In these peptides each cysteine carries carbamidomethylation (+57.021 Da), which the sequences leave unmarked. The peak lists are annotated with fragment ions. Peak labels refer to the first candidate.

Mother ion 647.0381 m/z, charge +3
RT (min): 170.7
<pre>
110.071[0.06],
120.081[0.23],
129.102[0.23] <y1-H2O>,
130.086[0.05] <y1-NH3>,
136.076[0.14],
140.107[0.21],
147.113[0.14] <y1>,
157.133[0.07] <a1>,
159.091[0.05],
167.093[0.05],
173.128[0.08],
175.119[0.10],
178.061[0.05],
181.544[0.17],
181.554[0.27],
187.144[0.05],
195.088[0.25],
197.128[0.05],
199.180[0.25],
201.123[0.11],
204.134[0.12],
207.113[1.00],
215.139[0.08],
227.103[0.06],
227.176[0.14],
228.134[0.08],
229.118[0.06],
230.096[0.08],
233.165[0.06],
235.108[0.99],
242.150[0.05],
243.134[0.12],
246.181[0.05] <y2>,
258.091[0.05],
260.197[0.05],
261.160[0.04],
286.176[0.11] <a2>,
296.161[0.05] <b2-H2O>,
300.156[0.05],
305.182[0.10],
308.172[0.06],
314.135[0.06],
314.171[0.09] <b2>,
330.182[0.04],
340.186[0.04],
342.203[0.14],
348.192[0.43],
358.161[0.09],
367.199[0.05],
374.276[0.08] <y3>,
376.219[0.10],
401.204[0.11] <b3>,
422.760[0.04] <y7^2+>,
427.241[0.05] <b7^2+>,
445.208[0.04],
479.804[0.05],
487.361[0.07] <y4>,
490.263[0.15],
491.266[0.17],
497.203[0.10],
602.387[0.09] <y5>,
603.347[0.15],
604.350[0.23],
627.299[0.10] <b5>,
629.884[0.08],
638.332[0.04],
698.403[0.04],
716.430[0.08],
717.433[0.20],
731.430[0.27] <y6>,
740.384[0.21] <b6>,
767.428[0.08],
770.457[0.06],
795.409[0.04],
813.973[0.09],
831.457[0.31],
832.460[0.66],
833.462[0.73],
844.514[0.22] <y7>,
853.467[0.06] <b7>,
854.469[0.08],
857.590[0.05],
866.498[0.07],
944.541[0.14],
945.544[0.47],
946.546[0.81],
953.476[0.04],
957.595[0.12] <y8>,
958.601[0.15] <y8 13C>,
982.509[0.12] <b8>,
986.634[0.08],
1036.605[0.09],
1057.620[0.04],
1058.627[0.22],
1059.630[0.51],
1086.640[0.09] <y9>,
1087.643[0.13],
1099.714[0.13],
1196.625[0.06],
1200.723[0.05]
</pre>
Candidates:
1. K[Propionyl]ESPELLELIEDLKVK (0.35)

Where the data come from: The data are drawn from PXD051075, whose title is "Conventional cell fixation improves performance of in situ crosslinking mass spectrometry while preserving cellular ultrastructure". The study covers Escherichia coli and Homo sapiens. Digestion was done with trypsin. Mass spectrometer Orbitrap Eclipse, fragmentation HCD.